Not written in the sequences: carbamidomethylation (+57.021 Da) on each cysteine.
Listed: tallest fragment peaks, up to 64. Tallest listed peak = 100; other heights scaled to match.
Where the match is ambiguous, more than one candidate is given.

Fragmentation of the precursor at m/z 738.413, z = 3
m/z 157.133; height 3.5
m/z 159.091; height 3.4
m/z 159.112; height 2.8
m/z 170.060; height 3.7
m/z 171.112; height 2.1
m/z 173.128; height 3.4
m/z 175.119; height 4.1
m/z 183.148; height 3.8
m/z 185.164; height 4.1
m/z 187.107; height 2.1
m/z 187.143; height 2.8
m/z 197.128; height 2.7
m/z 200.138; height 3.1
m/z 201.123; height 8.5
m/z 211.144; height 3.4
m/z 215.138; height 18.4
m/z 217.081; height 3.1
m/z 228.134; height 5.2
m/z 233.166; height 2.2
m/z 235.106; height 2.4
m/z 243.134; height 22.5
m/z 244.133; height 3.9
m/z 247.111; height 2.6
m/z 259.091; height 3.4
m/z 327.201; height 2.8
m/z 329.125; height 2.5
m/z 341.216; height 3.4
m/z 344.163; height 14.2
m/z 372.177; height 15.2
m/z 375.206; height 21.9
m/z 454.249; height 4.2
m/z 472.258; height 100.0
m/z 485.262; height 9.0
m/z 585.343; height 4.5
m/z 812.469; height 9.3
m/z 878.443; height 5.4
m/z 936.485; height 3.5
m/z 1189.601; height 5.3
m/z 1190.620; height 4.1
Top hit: IEELIKDYANLVNLIPPMK
Certainty: probable
Modified residues: none | Explained intensity: 74% | Bond coverage: 8 of 18 | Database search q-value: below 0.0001 | Neutral mass: 2212.217 Da
Marked peaks:
m/z 157.133; height 3.5; ann ?
m/z 159.091; height 3.4; ann ?
m/z 159.112; height 2.8; ann ?
m/z 170.060; height 3.7; ann ?
m/z 171.112; height 2.1; ann ?
m/z 173.128; height 3.4; ann ?
m/z 175.119; height 4.1; ann ?
m/z 183.148; height 3.8; ann internal IP-28
m/z 185.164; height 4.1; ann ?
m/z 187.107; height 2.1; ann ?
m/z 187.143; height 2.8; ann ?
m/z 197.128; height 2.7; ann ?
m/z 200.138; height 3.1; ann internal NL-28
m/z 201.123; height 8.5; ann ?
m/z 211.144; height 3.4; ann internal IP
m/z 215.138; height 18.4; ann a2
m/z 217.081; height 3.1; ann ?
m/z 228.134; height 5.2; ann internal NL
m/z 233.166; height 2.2; ann ?
m/z 235.106; height 2.4; ann internal YA
m/z 243.134; height 22.5; ann b2
m/z 244.133; height 3.9; ann ?
m/z 247.111; height 2.6; ann ?
m/z 259.091; height 3.4; ann internal EE
m/z 327.201; height 2.8; ann internal NLV
m/z 329.125; height 2.5; ann ?
m/z 341.216; height 3.4; ann internal NLI
m/z 344.163; height 14.2; ann ?
m/z 372.177; height 15.2; ann b3
m/z 375.206; height 21.9; ann y3
m/z 454.249; height 4.2; ann y4-18
m/z 472.258; height 100.0; ann y4
m/z 485.262; height 9.0; ann b4
m/z 585.343; height 4.5; ann y5
m/z 812.469; height 9.3; ann y7
m/z 878.443; height 5.4; ann ?
m/z 936.485; height 3.5; ann ?
m/z 1189.601; height 5.3; ann b10
m/z 1190.620; height 4.1; ann ?

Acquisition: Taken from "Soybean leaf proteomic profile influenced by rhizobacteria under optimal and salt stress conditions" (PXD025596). The specimen is from Glycine max. Experimental condition: material: leaf; setting: growth chamber, vermiculite; time: 28 days after planting. Proteins were proteolysed with trypsin. The instrument used was Q Exactive HF.